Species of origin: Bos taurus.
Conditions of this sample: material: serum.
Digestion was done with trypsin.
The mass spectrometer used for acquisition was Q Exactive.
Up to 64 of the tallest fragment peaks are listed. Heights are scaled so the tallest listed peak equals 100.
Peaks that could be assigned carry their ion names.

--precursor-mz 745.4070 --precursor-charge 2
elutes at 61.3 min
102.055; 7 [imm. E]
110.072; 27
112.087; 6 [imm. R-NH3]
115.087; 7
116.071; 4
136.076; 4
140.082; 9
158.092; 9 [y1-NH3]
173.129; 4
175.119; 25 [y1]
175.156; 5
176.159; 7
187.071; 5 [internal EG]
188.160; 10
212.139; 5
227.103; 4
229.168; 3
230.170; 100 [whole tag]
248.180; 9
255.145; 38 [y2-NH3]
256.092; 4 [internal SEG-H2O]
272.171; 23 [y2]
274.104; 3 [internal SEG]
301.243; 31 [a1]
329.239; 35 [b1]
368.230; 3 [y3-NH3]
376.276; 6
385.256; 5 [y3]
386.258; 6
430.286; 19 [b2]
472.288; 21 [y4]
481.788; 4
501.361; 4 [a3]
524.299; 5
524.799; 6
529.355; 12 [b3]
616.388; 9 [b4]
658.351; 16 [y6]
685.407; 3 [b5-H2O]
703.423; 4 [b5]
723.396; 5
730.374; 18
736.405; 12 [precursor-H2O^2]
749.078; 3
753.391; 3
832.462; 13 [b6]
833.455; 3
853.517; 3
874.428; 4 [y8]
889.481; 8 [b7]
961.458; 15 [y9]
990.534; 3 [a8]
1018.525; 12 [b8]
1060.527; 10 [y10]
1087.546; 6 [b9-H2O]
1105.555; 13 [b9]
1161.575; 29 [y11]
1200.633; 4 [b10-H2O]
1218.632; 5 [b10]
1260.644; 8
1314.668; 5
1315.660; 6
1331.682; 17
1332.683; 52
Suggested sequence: (tmt)-VTVSSEGESLPR
Estimated confidence: 99%
Not ruled out: nothing close
Modified residues: a TMT 6/10/11-plex tag on the N-terminus
Intensity explained: 68%
Bonds covered: 11 of 11
Protein match: Ig-like domain-containing protein (G5E5T5)
Taxon: Bos taurus
Residues whose order the peaks leave open: none